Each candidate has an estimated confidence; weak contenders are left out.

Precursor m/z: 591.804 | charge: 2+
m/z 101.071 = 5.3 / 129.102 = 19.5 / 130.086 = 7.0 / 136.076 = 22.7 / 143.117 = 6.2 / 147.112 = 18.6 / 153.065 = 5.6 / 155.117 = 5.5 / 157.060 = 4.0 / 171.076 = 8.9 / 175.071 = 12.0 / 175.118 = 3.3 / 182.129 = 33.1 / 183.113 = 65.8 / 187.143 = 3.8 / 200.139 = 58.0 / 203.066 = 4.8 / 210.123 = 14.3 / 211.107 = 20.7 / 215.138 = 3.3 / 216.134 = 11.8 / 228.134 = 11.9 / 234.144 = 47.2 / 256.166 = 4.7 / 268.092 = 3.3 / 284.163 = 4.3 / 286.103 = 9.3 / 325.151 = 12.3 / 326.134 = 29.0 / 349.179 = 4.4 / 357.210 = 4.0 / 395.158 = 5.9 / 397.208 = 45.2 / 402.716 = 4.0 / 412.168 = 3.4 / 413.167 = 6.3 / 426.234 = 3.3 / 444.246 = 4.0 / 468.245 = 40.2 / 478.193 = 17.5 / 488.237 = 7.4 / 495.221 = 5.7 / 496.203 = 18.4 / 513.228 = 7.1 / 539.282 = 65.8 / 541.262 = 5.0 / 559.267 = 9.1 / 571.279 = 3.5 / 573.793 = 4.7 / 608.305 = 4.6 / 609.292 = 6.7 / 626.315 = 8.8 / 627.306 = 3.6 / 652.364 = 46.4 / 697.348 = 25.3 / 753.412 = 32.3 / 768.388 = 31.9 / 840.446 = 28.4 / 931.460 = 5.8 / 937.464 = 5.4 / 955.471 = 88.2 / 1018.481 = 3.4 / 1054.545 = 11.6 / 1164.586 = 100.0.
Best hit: QVDSTLAAYSK (prob. 99%)
Modified residues: none; Formula: C51H83N13O19; Calculated monoisotopic mass: 1181.5928 Da; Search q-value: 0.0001
Ions assigned:
101.07 a1
129.10 y1-H2O
130.09 y1-NH3
136.08 imm Y
147.11 y1
175.07 int(DS-CO)
187.14 int(TL-CO)
200.14 a2
203.07 int(DS)
210.12 b2-H2O
211.11 b2-NH3
215.14 int(TL)
216.13 y2-H2O
228.13 b2
234.14 y2
256.17 int(LAA)
325.15 b3-H2O
326.13 b3-NH3
357.21 int(TLAA)
397.21 y3
413.17 b4-NH3
468.25 y4
513.23 b5-H2O
539.28 y5
626.32 b6-H2O
652.36 y6
697.35 b7-H2O
753.41 y7
768.39 b8-H2O
840.45 y8
937.46 y9-H2O
955.47 y9
1018.48 b10-H2O
1054.55 y10

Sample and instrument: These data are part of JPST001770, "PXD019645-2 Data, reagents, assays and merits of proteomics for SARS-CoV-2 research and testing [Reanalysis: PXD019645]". Proteins were digested with trypsin. The experiment used Orbitrap Fusion Lumos as its mass spectrometer.